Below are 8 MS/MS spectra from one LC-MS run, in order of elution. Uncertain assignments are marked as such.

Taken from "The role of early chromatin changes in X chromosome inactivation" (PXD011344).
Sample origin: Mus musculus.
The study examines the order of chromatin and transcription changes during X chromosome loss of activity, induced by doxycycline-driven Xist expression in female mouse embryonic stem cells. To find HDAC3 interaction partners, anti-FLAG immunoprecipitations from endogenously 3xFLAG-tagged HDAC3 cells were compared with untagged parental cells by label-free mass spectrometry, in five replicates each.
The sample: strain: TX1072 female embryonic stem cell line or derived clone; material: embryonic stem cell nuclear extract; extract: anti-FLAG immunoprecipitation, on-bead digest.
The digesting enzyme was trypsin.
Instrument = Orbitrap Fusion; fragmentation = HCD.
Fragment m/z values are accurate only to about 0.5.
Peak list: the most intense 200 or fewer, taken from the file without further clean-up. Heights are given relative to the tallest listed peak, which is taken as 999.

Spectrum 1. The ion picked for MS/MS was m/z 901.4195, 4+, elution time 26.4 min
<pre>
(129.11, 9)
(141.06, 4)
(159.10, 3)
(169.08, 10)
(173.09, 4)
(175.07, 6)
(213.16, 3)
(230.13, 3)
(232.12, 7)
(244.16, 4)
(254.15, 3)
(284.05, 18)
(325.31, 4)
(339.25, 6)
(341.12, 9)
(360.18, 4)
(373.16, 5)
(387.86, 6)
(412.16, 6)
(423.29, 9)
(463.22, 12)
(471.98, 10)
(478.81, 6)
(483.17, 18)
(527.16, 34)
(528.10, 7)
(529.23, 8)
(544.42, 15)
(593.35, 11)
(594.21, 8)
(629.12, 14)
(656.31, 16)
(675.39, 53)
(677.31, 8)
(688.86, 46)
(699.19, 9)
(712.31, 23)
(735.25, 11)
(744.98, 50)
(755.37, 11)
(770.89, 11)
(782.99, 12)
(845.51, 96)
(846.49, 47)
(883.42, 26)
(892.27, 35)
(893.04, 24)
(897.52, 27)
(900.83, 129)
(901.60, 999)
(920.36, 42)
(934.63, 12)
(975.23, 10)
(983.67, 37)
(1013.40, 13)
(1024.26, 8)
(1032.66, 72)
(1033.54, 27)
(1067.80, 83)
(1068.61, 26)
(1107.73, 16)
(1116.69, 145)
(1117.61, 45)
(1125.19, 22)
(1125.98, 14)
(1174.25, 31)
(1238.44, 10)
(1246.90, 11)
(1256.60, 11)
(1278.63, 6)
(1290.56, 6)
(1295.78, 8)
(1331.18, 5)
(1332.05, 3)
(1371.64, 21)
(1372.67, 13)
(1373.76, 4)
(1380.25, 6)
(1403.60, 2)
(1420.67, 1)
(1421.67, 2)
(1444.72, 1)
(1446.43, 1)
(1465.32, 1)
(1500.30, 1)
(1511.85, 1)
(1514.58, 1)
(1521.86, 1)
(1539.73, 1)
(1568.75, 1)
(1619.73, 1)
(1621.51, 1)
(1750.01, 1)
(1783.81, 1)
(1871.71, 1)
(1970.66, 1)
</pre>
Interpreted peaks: 141.06 (b2-H2O), 159.10 (b2), 175.07 (y1), 230.13 (b3), 232.12 (y2), 339.25 (b7²⁺), 360.18 (y3), 387.86 (b8²⁺), 423.29 (b9²⁺), 471.98 (b10²⁺), 483.17 (b5), 527.16 (y5-NH3), 528.10 (y5-NH3+i), 544.42 (y5), 593.35 (b13²⁺), 629.12 (b14²⁺), 677.31 (b7), 688.86 (y19³⁺), 744.98 (y21³⁺), 782.99 (y22³⁺), 845.51 (b9), 846.49 (b9+i), 897.52 (y8), 920.36 (y27³⁺), 934.63 (y17²⁺), 1013.40 (b11), 1032.66 (y19²⁺), 1067.80 (y21-H3PO4²⁺ or y20²⁺), 1107.73 (y21-H2O²⁺), 1116.69 (y21²⁺), 1174.25 (y22²⁺), 1246.90 (y25-H3PO4²⁺), 1256.60 (b14), 1371.64 (b15), 1372.67 (b15+i), 1539.73 (b17)
Assignment: ASAPRPPPAPADGADPAPVEESEARPDGEGS(+79.97)PSKGR
Confidence in the match: 75%
Also possible: ASAPRPPPAPADGADPAPVEES(+79.97)EARPDGEGSPSKGR - 10%
These differ only in where the modification sits.
Protein: Breakpoint cluster region protein (Bcr, Q6PAJ1)
Observed mass: 3601.649 Da

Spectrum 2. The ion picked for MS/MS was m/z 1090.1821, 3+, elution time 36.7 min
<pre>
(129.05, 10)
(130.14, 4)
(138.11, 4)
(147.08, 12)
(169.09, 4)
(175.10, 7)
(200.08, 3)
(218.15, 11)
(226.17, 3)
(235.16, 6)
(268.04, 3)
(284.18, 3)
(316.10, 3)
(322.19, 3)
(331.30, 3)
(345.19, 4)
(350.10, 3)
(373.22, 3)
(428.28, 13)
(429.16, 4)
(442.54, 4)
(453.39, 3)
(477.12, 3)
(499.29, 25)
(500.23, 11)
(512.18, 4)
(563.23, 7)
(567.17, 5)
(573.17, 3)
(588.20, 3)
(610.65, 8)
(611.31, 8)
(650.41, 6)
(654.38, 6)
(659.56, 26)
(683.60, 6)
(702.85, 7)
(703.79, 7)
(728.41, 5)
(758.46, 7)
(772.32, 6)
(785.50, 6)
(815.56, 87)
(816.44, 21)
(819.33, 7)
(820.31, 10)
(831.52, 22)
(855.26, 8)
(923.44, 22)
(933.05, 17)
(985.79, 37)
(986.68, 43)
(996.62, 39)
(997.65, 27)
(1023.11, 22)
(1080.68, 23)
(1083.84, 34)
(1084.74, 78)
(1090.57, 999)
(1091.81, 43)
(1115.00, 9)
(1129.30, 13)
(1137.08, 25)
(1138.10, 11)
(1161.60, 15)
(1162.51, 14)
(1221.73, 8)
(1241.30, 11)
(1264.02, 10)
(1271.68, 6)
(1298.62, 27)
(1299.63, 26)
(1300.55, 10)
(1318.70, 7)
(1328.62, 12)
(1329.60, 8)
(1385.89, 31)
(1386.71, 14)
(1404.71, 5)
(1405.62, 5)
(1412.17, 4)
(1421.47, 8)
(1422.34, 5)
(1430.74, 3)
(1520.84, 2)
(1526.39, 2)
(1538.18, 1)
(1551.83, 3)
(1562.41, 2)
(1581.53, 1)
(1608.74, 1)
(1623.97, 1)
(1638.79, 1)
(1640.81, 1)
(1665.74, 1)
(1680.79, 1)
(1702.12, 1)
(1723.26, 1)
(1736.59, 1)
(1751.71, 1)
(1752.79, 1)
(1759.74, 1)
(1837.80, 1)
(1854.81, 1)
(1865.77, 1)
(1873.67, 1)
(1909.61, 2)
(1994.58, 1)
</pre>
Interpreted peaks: 129.05 (y1-H2O), 147.08 (y1), 175.10 (a2), 218.15 (y2), 331.30 (y3), 428.28 (y4), 429.16 (y4+i), 499.29 (y5), 500.23 (y5+i), 611.31 (y12²⁺), 659.56 (y13²⁺), 702.85 (y14²⁺), 772.32 (b7-NH3), 933.05 (b18²⁺), 985.79 (y20²⁺), 996.62 (y10), 997.65 (y10+i), 1023.11 (y30³⁺), 1137.08 (b22²⁺), 1264.02 (b25²⁺), 1271.68 (a12), 1385.89 (b27²⁺), 1404.71 (y14), 1405.62 (y14+i), 1421.47 (b28²⁺), 1526.39 (b30²⁺)
Assignment: SDNEETLGRPAQ(+0.98)PPNAGESPHSPGVEDAPIAK
Confidence in the match: 25%
Also possible: SDN(+0.98)EETLGRPAQPPNAGESPHSPGVEDAPIAK - 25%; SDNEETLGRPAQPPN(+0.98)AGESPHSPGVEDAPIAK - 20%; anything else - 30%
These differ only in where the modification sits.
Observed mass: 3267.524 Da

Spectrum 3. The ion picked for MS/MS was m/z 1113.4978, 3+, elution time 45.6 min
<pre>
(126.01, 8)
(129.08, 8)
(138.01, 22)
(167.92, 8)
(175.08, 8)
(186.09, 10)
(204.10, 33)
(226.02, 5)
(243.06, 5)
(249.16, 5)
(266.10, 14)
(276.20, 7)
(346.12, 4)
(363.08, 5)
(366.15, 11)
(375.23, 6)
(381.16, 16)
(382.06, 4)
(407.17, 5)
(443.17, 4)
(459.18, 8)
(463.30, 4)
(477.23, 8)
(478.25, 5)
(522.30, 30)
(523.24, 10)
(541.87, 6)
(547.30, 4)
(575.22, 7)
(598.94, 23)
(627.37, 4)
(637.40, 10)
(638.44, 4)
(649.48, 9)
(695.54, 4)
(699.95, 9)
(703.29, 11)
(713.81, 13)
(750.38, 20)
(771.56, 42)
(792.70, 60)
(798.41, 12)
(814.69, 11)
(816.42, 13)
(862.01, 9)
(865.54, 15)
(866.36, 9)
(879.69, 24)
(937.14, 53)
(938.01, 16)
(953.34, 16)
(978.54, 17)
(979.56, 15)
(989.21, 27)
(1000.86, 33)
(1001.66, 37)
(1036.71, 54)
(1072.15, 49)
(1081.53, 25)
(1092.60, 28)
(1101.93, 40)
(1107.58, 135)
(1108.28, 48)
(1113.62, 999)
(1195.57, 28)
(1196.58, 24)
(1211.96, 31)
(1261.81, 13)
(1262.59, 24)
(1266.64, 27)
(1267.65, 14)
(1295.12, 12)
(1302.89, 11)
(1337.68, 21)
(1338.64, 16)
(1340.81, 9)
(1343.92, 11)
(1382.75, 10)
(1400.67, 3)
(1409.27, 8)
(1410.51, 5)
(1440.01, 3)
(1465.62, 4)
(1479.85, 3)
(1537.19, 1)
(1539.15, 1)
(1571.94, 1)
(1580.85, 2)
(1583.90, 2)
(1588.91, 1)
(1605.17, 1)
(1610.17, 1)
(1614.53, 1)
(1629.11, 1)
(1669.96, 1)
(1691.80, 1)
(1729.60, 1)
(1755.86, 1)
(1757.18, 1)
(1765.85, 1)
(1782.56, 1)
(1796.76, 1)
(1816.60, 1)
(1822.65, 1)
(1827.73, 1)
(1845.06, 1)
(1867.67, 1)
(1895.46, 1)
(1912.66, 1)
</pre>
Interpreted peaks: 175.08 (y1), 249.16 (b2-NH3), 266.10 (b2), 276.20 (y2), 363.08 (b3-H2O), 375.23 (y3), 381.16 (b3), 382.06 (b3+i), 477.23 (b8²⁺), 522.30 (y4), 523.24 (y4+i), 547.30 (a5), 575.22 (b5), 598.94 (b11²⁺), 637.40 (y5), 638.44 (y5+i), 649.48 (b12²⁺), 703.29 (b6), 713.81 (b13²⁺), 750.38 (y6), 771.56 (b14²⁺), 798.41 (b7-H2O), 814.69 (b15²⁺), 816.42 (b7), 865.54 (y7), 866.36 (y7+i), 937.14 (b17²⁺), 953.34 (b8), 978.54 (y8), 1000.86 (b18²⁺), 1036.71 (b19²⁺), 1072.15 (b20²⁺), 1107.58 (prec-H2O³⁺), 1195.57 (y10), 1261.81 (y23²⁺), 1266.64 (y11), 1267.65 (y11+i), 1337.68 (y12), 1338.64 (y12+i), 1465.62 (y13), 1796.76 (y16)
Assignment: HQDGHKLHGADTEDSEDQAANCLDLDFVTR at M+1
Confidence in the match: 90%
Also possible: -
Matched intensity: 32%
Protein: Myb-binding protein 1A (Mybbp1a, Q7TPV4)
Observed mass: 3337.472 Da (M+1 peak)

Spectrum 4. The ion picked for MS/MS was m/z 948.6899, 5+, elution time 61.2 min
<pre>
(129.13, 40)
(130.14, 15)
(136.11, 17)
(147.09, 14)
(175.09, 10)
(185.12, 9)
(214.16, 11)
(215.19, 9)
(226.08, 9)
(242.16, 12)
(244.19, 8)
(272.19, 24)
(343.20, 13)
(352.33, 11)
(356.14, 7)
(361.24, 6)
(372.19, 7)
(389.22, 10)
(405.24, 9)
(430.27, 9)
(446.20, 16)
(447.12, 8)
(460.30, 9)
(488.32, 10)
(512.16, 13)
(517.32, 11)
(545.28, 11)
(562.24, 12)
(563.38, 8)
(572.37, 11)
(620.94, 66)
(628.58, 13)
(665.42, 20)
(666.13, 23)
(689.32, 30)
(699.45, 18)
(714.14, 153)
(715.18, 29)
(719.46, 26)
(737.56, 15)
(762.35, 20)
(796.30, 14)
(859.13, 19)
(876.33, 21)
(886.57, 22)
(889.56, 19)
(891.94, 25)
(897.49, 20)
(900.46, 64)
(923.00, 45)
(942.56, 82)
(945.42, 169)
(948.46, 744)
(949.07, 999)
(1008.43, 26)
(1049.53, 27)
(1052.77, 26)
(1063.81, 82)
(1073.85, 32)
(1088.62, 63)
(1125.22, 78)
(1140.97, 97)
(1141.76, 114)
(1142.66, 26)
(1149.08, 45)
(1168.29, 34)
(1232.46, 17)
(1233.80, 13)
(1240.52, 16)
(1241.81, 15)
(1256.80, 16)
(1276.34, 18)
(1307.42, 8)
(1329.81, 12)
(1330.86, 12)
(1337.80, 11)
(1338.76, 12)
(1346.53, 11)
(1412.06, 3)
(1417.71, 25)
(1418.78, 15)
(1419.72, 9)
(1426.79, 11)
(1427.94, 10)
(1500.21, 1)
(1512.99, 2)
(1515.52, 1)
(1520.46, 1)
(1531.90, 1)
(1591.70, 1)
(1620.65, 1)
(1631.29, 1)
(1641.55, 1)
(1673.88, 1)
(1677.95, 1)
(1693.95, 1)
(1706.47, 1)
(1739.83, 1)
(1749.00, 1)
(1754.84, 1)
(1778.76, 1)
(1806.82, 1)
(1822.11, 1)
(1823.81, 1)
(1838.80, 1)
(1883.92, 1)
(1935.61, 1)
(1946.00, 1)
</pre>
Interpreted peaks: 129.13 (y1-H2O), 136.11 (imm(Y)), 147.09 (y1), 242.16 (y2-H2O), 372.19 (y3-NH3), 389.22 (y3), 460.30 (a4), 699.45 (y11²⁺), 796.30 (y20-H2O³⁺), 876.33 (y7), 945.42 (prec-H2O⁵⁺), 1073.85 (y27³⁺), 1088.62 (y18²⁺), 1241.81 (y10), 1337.80 (b11), 1338.76 (b11+i), 1417.71 (b12-NH3), 1418.78 (b12-NH3+i), 1778.76 (b15)
Assignment: YAPRFNGFQQQD(-18.01)SQELLAFLLDGLHEDLNRVHEKPYVELK
Confidence in the match: 10%
Also possible: YAPRFNGFQQQDS(-18.01)QELLAFLLDGLHEDLNRVHEKPYVELK - 5%; YAPRFNGFQQQDSQELLAFLLD(-18.01)GLHEDLNRVHEKPYVELK - 5%; YAPRFNGFQQQDSQE(-18.01)LLAFLLDGLHEDLNRVHEKPYVELK - 5%; anything else - 75%
These differ only in where the modification sits.
Observed mass: 4738.413 Da

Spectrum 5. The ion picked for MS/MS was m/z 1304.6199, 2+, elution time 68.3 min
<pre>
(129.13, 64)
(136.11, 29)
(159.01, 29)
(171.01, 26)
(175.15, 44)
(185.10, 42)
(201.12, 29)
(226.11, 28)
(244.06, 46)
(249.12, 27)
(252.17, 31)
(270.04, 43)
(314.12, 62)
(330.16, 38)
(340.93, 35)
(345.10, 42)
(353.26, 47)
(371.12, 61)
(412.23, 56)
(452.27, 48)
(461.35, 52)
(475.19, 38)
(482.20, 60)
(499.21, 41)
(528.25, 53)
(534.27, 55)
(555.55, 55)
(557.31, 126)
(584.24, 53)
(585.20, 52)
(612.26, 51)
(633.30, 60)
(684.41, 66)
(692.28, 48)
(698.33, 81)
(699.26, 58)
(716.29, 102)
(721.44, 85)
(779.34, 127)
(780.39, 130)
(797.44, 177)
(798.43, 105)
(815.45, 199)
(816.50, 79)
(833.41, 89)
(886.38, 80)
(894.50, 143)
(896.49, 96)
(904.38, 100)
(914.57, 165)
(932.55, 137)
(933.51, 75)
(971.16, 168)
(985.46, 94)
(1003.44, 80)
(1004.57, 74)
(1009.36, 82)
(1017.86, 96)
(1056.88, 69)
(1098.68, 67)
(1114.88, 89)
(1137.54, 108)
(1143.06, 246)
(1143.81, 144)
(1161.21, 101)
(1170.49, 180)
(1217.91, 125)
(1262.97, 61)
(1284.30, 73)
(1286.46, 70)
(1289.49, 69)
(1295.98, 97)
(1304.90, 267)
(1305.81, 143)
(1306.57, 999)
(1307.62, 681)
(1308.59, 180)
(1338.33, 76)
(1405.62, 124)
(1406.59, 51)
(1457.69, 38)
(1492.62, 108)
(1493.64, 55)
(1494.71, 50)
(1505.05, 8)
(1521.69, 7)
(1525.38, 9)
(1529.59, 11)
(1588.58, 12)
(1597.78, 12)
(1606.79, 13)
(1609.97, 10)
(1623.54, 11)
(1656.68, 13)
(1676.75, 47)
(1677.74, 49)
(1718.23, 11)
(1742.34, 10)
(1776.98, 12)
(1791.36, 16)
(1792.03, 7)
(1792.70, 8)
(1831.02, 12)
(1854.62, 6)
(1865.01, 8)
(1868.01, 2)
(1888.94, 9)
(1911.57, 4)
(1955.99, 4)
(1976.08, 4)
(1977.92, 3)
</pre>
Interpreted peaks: 129.13 (y1-H2O), 159.01 (a2), 270.04 (b3-H2O), 371.12 (b4-H2O), 461.35 (y4), 557.31 (y5-H2O), 633.30 (b6), 692.28 (a7), 779.34 (y7), 815.45 (b8-H2O), 833.41 (b8), 894.50 (y8), 904.38 (a9), 914.57 (b9-H2O), 932.55 (b9), 933.51 (b9+i), 985.46 (b10-H2O), 1003.44 (b10), 1009.36 (y9), 1098.68 (b11-H2O), 1161.21 (y22²⁺), 1289.49 (y12-NH3), 1405.62 (y13), 1406.59 (y13+i), 1492.62 (y14), 1493.64 (y14+i), 1676.75 (y16), 1677.74 (y16+i)
Assignment: VSTTEN(+0.98)SLVALSVPAEDDTCNSQVK
Confidence in the match: 98%
Also possible: -
Matched intensity: 28%
Protein: LIM domain and actin-binding protein 1 (Lima1, Q9ERG0)
Observed mass: 2607.225 Da

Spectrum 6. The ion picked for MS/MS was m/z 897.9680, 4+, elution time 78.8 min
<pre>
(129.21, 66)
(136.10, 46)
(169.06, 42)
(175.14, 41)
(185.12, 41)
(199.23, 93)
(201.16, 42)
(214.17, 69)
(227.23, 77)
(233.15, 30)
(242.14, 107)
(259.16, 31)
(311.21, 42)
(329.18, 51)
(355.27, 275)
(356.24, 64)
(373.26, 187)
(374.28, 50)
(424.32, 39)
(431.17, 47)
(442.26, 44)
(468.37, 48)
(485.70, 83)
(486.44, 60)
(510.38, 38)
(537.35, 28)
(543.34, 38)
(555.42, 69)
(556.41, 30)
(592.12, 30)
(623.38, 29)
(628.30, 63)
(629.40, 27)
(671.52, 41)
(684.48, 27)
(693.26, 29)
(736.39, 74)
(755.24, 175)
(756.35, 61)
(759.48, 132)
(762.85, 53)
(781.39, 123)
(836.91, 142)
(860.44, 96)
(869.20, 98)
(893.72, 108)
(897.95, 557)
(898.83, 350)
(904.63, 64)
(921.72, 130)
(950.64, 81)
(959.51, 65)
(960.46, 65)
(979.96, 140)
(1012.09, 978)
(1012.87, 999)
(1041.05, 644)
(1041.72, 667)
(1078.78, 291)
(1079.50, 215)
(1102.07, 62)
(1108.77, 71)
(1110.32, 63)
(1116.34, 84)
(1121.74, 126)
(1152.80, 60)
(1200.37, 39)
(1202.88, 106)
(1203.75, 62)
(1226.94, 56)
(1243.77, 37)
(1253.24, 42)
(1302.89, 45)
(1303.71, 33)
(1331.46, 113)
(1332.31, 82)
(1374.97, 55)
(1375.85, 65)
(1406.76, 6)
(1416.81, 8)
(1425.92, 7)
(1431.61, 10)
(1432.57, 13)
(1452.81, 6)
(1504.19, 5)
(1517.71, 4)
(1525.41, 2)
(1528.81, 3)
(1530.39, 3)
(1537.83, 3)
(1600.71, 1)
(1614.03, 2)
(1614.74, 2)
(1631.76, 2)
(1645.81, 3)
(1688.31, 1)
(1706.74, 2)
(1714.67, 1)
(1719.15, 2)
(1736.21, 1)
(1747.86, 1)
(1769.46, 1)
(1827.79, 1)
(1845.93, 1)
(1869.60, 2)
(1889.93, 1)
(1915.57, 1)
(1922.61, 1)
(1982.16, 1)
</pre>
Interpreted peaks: 175.14 (y1), 199.23 (a2), 227.23 (b2), 259.16 (y2-NH3), 355.27 (b3), 373.26 (y3), 374.28 (y3+i), 468.37 (b4), 537.35 (b5-H2O), 555.42 (b5), 556.41 (b5+i), 755.24 (y13²⁺ or y6-NH3), 869.20 (y24³⁺), 921.72 (y26³⁺), 950.64 (y27³⁺), 979.96 (y28³⁺), 1012.09 (y29³⁺), 1078.78 (y31³⁺), 1108.77 (y20²⁺), 1202.88 (y22²⁺), 1302.89 (y24²⁺)
Assignment: LLQISPSSGTTVTSVVGFSCDGLRPEAIRQDPTR at M+1
Confidence in the match: 85%
Also possible: anything else - 15%
Matched intensity: 31%
Observed mass: 3587.843 Da (M+1 peak)

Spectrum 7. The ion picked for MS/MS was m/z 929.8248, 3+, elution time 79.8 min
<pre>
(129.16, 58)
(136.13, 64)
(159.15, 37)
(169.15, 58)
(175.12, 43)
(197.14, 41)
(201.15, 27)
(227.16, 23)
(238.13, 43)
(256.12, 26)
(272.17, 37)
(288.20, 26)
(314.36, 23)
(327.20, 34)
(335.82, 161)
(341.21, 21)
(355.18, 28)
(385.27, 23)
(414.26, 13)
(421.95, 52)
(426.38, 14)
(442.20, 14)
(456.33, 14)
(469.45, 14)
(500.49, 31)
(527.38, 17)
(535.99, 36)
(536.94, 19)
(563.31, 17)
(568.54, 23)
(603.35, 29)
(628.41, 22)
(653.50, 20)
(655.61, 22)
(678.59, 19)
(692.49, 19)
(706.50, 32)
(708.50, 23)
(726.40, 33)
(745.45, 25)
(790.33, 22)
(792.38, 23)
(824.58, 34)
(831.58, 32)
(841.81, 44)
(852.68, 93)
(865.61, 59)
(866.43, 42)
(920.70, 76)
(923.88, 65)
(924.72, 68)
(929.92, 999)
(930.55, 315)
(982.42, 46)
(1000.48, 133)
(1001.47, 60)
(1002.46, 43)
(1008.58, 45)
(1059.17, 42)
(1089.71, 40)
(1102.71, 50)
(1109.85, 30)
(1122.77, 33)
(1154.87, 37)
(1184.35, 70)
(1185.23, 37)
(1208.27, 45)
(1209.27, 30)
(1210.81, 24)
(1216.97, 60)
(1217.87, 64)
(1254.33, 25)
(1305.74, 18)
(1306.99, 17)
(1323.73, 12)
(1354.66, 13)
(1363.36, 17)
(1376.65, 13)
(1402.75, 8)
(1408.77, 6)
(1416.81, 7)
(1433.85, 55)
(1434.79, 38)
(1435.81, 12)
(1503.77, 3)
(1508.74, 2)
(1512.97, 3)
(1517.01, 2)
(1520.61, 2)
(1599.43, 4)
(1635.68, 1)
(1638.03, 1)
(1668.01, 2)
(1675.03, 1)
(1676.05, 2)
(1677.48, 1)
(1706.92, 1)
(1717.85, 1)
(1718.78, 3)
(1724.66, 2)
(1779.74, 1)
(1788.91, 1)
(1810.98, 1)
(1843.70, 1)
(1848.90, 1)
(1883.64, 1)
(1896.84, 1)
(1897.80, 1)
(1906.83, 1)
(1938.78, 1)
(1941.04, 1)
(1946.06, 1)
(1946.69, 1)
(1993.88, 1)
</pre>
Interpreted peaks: 159.15 (b2), 175.12 (y1), 238.13 (b3-H2O), 256.12 (b3), 272.17 (y2), 327.20 (a4), 355.18 (b4), 385.27 (y3), 456.33 (y4), 527.38 (y5), 653.50 (y12²⁺), 726.40 (y7), 790.33 (b15²⁺), 923.88 (prec-H2O³⁺), 982.42 (y9), 1089.71 (y19²⁺), 1216.97 (y22²⁺), 1305.74 (y12), 1354.66 (b13), 1416.81 (y13-NH3), 1433.85 (y13), 1434.79 (y13+i)
Assignment: ASPVPGTPDRLQC(+31.99)QPLLQQAQAAIPR
Confidence in the match: 80%
Also possible: anything else - 20%
Observed mass: 2786.453 Da

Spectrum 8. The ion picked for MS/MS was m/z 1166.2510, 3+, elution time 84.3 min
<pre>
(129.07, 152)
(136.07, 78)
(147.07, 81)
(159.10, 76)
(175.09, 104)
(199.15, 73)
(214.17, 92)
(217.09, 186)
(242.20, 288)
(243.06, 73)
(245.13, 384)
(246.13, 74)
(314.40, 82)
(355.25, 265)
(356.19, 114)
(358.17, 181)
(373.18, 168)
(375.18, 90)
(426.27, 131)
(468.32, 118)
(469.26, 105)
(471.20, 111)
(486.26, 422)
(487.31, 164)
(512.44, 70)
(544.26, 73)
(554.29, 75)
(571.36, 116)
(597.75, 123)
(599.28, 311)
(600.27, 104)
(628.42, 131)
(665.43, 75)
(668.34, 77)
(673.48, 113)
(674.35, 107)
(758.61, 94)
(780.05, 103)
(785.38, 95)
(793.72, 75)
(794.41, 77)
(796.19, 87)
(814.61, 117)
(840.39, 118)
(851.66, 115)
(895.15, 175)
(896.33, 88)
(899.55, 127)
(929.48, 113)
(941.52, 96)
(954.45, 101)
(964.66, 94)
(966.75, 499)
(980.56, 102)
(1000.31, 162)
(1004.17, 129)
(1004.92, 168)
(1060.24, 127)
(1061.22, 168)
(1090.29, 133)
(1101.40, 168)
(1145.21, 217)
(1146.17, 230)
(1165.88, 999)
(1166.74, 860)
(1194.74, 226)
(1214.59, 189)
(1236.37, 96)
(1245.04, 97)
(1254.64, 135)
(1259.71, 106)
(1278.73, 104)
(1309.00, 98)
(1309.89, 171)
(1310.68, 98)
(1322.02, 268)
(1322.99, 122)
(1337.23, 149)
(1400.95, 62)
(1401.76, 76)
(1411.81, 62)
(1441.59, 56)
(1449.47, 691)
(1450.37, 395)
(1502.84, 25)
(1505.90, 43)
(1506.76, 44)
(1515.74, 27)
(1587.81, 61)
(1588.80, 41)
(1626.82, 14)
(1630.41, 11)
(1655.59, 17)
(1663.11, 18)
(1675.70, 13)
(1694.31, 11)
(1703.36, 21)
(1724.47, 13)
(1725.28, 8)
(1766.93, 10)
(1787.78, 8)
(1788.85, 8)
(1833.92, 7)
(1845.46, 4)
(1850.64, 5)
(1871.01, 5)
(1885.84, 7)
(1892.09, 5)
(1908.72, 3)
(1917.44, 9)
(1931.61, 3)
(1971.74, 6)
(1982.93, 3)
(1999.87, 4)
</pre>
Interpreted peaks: 129.07 (y1-H2O), 147.07 (y1), 217.09 (a2 or y2-NH3), 245.13 (b2), 358.17 (b3), 468.32 (b4-H2O), 486.26 (b4), 487.31 (b4+i), 571.36 (a5), 599.28 (b5), 600.27 (b5+i), 758.61 (y14²⁺), 840.39 (y8), 851.66 (y16²⁺), 895.15 (y17²⁺), 941.52 (b9), 966.75 (y28³⁺), 1000.31 (y19²⁺), 1194.74 (y11), 1214.59 (y23²⁺), 1278.73 (y24²⁺), 1322.02 (y25²⁺), 1449.47 (y28²⁺), 1515.74 (y14), 1788.85 (y17)
Assignment: MLIQLPSASQSQVN(+0.98)PLSSVSCMPTRPPGPEESK
Confidence in the match: 60%
Also possible: MLIQLPSASQSQVNPLSSVSCMPTRPPGPEESK at M+1 - 15%; MLIQLPSASQSQ(+0.98)VNPLSSVSCMPTRPPGPEESK - 10%
A deamidated peptide is hard to tell from a heavier isotope of the unmodified one.
Protein: Synaptojanin-1 (Synj1, Q8CHC4)
Observed mass: 3495.731 Da